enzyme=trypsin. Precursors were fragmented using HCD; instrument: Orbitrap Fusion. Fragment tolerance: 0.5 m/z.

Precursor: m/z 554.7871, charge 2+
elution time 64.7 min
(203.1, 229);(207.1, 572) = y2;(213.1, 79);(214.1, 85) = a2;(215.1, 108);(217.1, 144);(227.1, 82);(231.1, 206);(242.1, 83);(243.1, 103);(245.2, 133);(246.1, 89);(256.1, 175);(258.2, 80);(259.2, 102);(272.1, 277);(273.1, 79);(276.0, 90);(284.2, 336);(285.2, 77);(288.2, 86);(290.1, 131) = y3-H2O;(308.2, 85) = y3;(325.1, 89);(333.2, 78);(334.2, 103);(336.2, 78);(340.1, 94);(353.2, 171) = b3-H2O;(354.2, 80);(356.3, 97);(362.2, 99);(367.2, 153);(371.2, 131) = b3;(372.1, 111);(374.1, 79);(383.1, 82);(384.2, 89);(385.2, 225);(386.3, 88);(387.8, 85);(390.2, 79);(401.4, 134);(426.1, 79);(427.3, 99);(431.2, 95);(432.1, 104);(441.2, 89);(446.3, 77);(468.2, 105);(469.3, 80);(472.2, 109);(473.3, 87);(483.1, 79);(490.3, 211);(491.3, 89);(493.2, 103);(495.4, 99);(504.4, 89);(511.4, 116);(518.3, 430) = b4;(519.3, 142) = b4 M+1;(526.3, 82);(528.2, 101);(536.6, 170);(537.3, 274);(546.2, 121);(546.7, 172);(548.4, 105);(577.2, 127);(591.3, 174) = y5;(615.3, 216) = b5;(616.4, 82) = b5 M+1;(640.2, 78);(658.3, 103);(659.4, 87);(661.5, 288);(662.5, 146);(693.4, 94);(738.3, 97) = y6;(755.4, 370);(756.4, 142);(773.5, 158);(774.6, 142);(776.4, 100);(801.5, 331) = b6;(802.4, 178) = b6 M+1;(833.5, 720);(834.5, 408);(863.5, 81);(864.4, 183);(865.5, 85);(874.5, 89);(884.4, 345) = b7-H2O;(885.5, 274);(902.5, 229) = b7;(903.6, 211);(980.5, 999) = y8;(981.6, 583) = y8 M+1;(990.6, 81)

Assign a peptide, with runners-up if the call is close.
KLEFPWTTS
ID confidence: confident